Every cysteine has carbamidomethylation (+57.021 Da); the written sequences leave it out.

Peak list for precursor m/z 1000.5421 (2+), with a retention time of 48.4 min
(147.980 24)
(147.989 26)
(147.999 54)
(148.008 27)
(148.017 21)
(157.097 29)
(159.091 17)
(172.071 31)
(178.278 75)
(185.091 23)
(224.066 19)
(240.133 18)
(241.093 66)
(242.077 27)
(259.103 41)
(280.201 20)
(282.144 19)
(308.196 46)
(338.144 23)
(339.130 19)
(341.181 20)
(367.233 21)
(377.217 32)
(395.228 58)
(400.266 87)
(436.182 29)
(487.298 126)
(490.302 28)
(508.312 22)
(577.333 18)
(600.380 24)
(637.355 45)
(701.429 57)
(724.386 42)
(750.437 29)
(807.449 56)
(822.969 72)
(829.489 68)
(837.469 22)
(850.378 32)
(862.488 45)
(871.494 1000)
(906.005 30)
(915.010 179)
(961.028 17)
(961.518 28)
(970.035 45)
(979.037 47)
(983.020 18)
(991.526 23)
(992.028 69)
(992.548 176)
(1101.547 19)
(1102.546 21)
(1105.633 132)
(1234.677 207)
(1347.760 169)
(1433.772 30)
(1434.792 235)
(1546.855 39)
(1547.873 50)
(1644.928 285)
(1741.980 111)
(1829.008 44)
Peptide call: [Carbamyl]-QSPPLSLEIYQTLSPRK (prob. 85%)
Molecular formula: C89H146N24O28; Mass error: -2.1 ppm; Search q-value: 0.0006; Measured neutral mass: 1999.070 Da
Explained peaks:
(147.980 24) ?
(147.989 26) ?
(147.999 54) ?
(148.008 27) ?
(148.017 21) ?
(157.097 29) SP-CO internal
(159.091 17) ?
(172.071 31) b1
(178.278 75) ?
(185.091 23) SP internal
(224.066 19) ?
(240.133 18) ?
(241.093 66) b2-H2O
(242.077 27) b2-NH3
(259.103 41) b2
(280.201 20) ?
(282.144 19) SPP internal
(308.196 46) PPL internal
(338.144 23) b3-H2O
(339.130 19) b3-NH3
(341.181 20) ?
(367.233 21) ?
(377.217 32) ?
(395.228 58) SPPL internal
(400.266 87) y3
(436.182 29) b4-NH3
(487.298 126) y4
(490.302 28) ?
(508.312 22) PPLSL internal
(577.333 18) ?
(600.380 24) y5
(637.355 45) PPLSLE internal
(701.429 57) y6
(724.386 42) ?
(750.437 29) ?
(807.449 56) ?
(822.969 72) y14²⁺
(829.489 68) y7
(837.469 22) ?
(850.378 32) ?
(862.488 45) y15-H2O²⁺
(871.494 1000) y15²⁺
(906.005 30) y16-H2O²⁺
(915.010 179) y16²⁺
(961.028 17) ?
(961.518 28) ?
(970.035 45) ?
(979.037 47) ?
(983.020 18) ?
(991.526 23) ?
(992.028 69) precursor-NH3²⁺
(992.548 176) y8
(1101.547 19) ?
(1102.546 21) ?
(1105.633 132) y9
(1234.677 207) y10
(1347.760 169) y11
(1433.772 30) ?
(1434.792 235) y12
(1546.855 39) ?
(1547.873 50) y13
(1644.928 285) y14
(1741.980 111) y15
(1829.008 44) y16

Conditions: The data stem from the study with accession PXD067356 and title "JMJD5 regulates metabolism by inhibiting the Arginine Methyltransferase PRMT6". Species in the dataset: Homo sapiens and Mus musculus. The protease here was trypsin. The mass spectrometer used was Orbitrap Fusion Lumos, with HCD as the fragmentation method.